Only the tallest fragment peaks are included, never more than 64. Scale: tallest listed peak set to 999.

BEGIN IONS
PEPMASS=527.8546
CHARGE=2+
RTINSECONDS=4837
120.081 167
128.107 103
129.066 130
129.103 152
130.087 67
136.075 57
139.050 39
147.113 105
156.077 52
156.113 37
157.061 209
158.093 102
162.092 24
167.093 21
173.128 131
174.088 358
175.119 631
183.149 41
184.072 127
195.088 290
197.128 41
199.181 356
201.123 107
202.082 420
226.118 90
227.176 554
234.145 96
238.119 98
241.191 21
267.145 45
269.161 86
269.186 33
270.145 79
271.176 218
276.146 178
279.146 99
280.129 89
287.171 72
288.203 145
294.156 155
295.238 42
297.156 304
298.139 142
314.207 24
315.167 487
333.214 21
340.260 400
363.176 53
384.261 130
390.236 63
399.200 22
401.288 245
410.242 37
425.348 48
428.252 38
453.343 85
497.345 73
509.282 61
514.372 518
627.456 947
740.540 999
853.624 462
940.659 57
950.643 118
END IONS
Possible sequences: {"NSLLLLLLR": "99%"}
PTMs: none
Matched intensity: 73%
Bonds covered: 8 of 8
Labelled peaks:
158.093: y1-NH3
173.128: internal-SL-CO
174.088: a2
175.119: y1
184.072: b2-H2O
199.181: internal-LL-CO
201.123: internal-SL
202.082: b2
227.176: internal-LL
271.176: y2-NH3
287.171: a3
288.203: y2
297.156: b3-H2O
298.139: b3-NH3
314.207: internal-SLL
315.167: b3
340.260: internal-LLL
384.261: y3-NH3
401.288: y3
410.242: b4-H2O
428.252: b4
453.343: internal-LLLL
497.345: y4-NH3
514.372: y4
627.456: y5
740.540: y6
853.624: y7
940.659: y8

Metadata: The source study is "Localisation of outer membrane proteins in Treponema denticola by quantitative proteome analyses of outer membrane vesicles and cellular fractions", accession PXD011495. The material is from Treponema denticola ATCC 35405. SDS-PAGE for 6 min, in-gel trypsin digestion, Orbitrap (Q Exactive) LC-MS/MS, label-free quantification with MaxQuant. Sample conditions: strain: ATCC 35405. Proteolysis was carried out with trypsin. Precursors were fragmented using HCD; instrument: Q Exactive.